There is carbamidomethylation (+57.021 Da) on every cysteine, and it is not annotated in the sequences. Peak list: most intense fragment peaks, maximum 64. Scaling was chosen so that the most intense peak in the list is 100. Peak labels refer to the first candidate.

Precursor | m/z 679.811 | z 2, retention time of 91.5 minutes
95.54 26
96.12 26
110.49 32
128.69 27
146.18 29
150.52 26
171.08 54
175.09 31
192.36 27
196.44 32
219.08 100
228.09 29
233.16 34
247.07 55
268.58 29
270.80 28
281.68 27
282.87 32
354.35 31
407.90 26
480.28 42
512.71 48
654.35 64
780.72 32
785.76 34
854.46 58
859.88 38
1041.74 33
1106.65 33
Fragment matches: a2 (219.08), y6 (654.35), y8 (854.46), b2 (247.07), y4 (480.28)
Best candidate: DMEESLSSYGLK (good)
Modifications: none | Intensity explained: 29% | Bond coverage: 4 of 11 | Taxon: Sparus aurata | Measured neutral mass: 1357.607 Da | Residues the ladder does not order: D1-M2, S5-L6, Y9-K12

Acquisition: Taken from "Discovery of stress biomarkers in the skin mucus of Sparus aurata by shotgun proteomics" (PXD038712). The origin of the sample is Sparus aurata. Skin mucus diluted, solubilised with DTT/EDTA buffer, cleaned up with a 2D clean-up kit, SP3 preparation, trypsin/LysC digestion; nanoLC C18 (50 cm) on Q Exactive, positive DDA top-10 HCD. Sample conditions: material: skin mucus; treatment: hypoxia. enzyme=trypsin. For these measurements the instrument was Q Exactive.